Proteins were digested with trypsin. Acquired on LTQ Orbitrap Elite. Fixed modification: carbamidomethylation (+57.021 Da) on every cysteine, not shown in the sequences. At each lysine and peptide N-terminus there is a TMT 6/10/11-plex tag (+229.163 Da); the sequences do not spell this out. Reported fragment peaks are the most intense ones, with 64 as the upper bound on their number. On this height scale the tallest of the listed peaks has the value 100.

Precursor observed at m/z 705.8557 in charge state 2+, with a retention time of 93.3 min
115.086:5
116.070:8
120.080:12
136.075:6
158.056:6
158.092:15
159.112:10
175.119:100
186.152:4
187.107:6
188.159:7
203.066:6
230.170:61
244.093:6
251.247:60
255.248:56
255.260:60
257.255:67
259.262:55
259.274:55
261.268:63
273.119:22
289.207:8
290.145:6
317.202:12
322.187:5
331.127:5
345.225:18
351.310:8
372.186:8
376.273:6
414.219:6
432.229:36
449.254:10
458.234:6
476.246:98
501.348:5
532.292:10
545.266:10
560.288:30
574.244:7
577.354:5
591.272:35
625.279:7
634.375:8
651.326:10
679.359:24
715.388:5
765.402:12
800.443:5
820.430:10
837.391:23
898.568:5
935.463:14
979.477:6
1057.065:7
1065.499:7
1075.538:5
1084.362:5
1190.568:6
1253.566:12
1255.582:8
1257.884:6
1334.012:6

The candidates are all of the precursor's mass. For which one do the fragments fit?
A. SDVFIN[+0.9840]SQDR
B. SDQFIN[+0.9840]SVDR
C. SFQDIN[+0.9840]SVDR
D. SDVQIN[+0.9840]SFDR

B fits best.

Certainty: high
Fragment ions:
y1 175.119
y2 290.145
y4 476.246
y5 591.272
y8 979.477
b1 317.202
b2 432.229
b3 560.288
b6 935.463
y1-NH3 158.092
y2-NH3 273.119
y3-NH3 372.186
y4-H2O 458.234
y5-NH3 574.244
b2-H2O 414.219
a1 289.207
a3 532.292
imm F 120.080
intact tag 230.170